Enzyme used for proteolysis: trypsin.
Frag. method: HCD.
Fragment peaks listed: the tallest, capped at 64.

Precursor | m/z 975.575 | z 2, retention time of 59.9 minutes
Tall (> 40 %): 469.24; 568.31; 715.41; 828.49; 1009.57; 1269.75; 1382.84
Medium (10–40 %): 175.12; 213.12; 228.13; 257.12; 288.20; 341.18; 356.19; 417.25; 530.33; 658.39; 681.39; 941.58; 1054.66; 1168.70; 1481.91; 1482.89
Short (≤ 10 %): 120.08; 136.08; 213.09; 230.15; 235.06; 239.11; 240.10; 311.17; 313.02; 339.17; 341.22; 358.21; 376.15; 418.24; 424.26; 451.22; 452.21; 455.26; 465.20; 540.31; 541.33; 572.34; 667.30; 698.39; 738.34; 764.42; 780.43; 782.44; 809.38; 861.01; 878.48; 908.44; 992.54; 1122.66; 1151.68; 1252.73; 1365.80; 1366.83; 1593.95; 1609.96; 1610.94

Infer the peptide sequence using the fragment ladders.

Since the precursor at m/z 975.575 has charge 2+, its neutral mass is 1949.135 Da.

y ions in order from the C-terminus, measured from water plus a proton (19.018):
y1 175.12: +156.10 = R
y2 288.20: +113.08 = L/I
y3 417.25: +129.05 = E
y4 530.33: +113.08 = L/I
y5 658.39: +128.06 = Q
y6 715.41: +57.02 = G
y7 828.49: +113.08 = L/I
y8 941.58: +113.09 = L/I
y9 1054.66: +113.08 = L/I
y10 1168.70: +114.04 = N
y11 1269.75: +101.05 = T
y12 1382.84: +113.09 = L/I
y13 1481.91: +99.07 = V
y14 1609.96: +128.05 = Q
From: last y ion; to: whole peptide (MH+); difference: 340.18 = a gap, not read here

b ladder as read from the N-terminus, with a proton (1.007) as the base:
b(n) 213.12: +212.11 = a gap, not read here
b(n) 341.18: +128.06 = Q
b(n) 469.24: +128.06 = Q
b(n) 568.31: +99.07 = V
b(n) 681.39: +113.08 = L/I
b(n) 782.44: +101.05 = T
b(n) 1009.57: +227.13 = maybe A + R, or L/I + N, or Q + V; order not shown

The steps fix (212.11 Da)QQVLTNLLLGQLELR, where a mass stands for residues that they leave open. L stands for leucine or isoleucine, which have the same mass.

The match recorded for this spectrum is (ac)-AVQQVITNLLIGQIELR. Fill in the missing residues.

Gap 212.11 -> (ac)-AV (212.116)
Its calculated mass is 1949.131 Da, and the precursor gives 1949.135.

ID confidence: 99%
Peak identities:
* 175.12 = y1
* 213.12 = b2
* 228.13 = int VQ
* 257.12 = int QQ
* 288.20 = y2
* 341.18 = b3
* 341.22 = int QVI
* 356.19 = int VQQ
* 417.25 = y3
* 452.21 = b4-NH3
* 455.26 = int VQQV
* 469.24 = b4
* 530.33 = y4
* 540.31 = a5
* 568.31 = b5
* 658.39 = y5
* 681.39 = b6
* 698.39 = y6-NH3
* 715.41 = y6
* 764.42 = b7-H2O
* 782.44 = b7
* 828.49 = y7
* 861.01 = y15-NH3 2+
* 941.58 = y8
* 992.54 = b9-NH3
* 1009.57 = b9
* 1054.66 = y9
* 1151.68 = y10-NH3
* 1168.70 = y10
* 1252.73 = y11-NH3
* 1269.75 = y11
* 1365.80 = y12-NH3
* 1382.84 = y12
* 1481.91 = y13
* 1609.96 = y14